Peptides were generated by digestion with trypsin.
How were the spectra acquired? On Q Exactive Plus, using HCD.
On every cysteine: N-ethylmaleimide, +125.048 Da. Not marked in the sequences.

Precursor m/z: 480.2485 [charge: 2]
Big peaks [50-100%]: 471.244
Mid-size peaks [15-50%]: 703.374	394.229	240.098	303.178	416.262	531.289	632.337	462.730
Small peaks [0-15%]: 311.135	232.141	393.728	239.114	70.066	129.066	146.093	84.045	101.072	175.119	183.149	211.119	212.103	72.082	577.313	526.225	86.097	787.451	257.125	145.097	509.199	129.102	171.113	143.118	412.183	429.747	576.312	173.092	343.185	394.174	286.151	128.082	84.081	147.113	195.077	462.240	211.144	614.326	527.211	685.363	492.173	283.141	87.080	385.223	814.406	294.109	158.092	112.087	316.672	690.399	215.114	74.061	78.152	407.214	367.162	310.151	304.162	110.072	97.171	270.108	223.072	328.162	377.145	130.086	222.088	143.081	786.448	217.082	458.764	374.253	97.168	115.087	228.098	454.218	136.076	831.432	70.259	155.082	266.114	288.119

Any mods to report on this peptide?
No modifications to list.

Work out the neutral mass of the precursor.
Multiplying (m/z − 1.00728) by 2 gives a neutral mass of 958.482 Da.

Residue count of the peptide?
9 residues in total.

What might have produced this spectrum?
QQATDIAGR
Conf.: 99%

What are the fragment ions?
175.119 -> y1+; 232.141 -> y2+; 303.178 -> y3+; 416.262 -> y4+; 531.289 -> y5+; 632.337 -> y6+; 316.672 -> y6++; 703.374 -> y7+; 831.432 -> y8+; 257.125 -> b2+; 328.162 -> b3+; 158.092 -> y1-NH3+; 215.114 -> y2-NH3+; 286.151 -> y3-NH3+; 614.326 -> y6-H2O+; 685.363 -> y7-H2O+; 343.185 -> y7-H2O++; 814.406 -> y8-NH3+; 407.214 -> y8-H2O++; 239.114 -> b2-H2O+; 240.098 -> b2-NH3+; 310.151 -> b3-H2O+; 311.135 -> b3-NH3+; 412.183 -> b4-NH3+; 526.225 -> b5-H2O+; 527.211 -> b5-NH3+; 101.072 -> a1+; 471.244 -> parent-H2O++; 129.066 -> internal AG; 145.097 -> internal AT-CO; 155.082 -> internal AT-H2O; 173.092 -> internal AT; 217.082 -> internal TD; 270.108 -> internal ATD-H2O; 288.119 -> internal ATD; 74.061 -> imm. T; 84.045 -> imm. Q-NH3; 86.097 -> imm. L/I; 112.087 -> imm. R-NH3